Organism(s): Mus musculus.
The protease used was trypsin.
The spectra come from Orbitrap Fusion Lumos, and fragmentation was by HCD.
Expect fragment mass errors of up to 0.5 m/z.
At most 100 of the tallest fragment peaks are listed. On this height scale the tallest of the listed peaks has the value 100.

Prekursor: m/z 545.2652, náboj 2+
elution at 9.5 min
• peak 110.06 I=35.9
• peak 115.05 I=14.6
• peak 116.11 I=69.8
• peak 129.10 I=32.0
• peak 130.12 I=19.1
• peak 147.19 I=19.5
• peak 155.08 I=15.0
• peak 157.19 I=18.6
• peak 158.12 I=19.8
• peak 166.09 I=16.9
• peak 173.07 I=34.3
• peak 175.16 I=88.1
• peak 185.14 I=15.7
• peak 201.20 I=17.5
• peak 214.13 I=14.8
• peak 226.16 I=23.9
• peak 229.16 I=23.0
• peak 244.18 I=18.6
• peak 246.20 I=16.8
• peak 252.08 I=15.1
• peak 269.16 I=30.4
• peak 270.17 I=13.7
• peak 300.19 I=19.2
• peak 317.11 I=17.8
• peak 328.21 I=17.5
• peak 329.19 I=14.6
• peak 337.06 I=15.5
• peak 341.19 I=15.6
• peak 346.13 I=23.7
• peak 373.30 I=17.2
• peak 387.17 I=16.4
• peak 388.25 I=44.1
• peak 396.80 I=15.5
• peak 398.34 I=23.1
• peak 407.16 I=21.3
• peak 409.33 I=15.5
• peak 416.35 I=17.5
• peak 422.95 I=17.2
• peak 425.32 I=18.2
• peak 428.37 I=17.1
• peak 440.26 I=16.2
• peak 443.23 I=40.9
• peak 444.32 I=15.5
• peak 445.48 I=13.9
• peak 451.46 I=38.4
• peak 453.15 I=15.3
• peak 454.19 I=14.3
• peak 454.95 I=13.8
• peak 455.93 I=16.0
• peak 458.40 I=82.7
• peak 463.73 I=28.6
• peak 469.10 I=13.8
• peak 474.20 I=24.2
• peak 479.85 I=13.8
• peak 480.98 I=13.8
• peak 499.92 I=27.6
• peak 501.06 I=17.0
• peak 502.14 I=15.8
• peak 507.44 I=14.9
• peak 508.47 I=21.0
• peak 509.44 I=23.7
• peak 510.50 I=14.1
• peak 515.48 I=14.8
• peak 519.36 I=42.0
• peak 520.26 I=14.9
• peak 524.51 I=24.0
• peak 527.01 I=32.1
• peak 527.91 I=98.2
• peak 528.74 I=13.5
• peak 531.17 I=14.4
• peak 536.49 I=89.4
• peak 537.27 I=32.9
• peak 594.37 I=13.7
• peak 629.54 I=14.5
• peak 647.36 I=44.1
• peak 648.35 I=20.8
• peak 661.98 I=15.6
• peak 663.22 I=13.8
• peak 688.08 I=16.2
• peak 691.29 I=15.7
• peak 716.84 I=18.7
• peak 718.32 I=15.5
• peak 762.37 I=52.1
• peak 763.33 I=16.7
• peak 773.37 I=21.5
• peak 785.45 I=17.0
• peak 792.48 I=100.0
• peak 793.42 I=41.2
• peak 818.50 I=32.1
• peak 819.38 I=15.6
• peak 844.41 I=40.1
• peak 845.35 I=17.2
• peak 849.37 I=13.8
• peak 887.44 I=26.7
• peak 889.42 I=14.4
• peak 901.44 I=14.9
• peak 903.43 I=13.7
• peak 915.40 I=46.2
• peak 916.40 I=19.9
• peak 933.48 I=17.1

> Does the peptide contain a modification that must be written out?
No, there is none to report.

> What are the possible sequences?
GNRDQMAAAR
Confidence: 99%

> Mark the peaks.
ion	m/z
precursor-H2O++	536.49
y1	175.16
b9++	458.40
y7	762.37
b9	915.40
y6	647.36
y4	388.25
y5	519.36
b4	443.23
b8	844.41
y2-NH3	229.16
b7	773.37
y6 M+1	648.35
b9 M+1	916.40
y1-NH3	158.12
a3 or y3-NH3	300.19
b3	328.21
b8 M+1	845.35
y2	246.20
y7 M+1	763.33
b4 M+1	444.32
b2-NH3	155.08
y8-NH3	901.44
y5 M+1	520.26